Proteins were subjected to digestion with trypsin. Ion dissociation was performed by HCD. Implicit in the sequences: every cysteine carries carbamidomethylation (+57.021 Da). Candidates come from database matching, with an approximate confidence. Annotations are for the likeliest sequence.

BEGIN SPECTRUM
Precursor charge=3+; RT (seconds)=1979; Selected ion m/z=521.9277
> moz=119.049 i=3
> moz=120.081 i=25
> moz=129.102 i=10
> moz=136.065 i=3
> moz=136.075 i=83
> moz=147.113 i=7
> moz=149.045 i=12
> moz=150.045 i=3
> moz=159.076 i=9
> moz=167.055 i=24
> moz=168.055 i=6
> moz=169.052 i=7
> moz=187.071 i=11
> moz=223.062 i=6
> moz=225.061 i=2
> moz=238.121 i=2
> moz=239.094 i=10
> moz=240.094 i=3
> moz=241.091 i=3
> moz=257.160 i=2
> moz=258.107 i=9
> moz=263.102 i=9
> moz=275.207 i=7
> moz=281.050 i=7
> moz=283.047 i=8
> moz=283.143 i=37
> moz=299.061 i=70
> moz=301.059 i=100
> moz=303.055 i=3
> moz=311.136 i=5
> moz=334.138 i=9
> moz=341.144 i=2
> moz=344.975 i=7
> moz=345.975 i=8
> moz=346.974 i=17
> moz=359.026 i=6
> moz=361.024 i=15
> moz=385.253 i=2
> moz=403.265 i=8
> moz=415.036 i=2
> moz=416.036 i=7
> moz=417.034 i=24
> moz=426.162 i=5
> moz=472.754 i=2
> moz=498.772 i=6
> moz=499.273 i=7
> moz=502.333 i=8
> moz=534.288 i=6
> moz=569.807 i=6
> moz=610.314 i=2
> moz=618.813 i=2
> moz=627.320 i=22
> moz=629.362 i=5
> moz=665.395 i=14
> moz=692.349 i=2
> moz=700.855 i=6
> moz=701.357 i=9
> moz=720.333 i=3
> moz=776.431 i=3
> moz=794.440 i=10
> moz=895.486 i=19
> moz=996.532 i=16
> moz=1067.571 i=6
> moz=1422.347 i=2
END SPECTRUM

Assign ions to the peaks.
147.113: y1 +K
275.207: y2 +K
403.265: y3 +Q
502.333: y4 +V
665.395: y5 +Y
794.440: y6 +E
895.486: y7 +T
996.532: y8 +T
498.772: y8^2
1067.571: y9 +A
534.288: y9^2
569.807: y10^2 +A
627.320: y11^2 +D
700.855: y12^2 +F
311.136: b2 +YF
426.162: b3 +D
129.102: y1-H2O
385.253: y3-H2O
776.431: y6-H2O
618.813: y11-NH3^2
283.143: a2
159.076: int. DA-CO
187.071: int. DA
257.160: int. QK
258.107: int. DAA
263.102: int. FD
334.138: int. FDA
120.081: F immonium
136.075: Y immonium
701.357: y12^2 13C

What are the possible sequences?
YFDAATTEYVQKK
Reliability: secure, 99%
Runners-up: none

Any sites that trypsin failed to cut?
1 skipped, after K12.

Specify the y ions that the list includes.
y1, y2, y3, y4, y5, y6, y7, y8, y9, y10, y11 and y12.

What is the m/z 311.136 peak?
At m/z 311.136 the ion is b2, which denotes the first 2 residues (YF), charge 1+.

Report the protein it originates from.
Fructose-1,6-bisphosphatase isozyme 2 (FBP2, O00757), residues 219 to 231.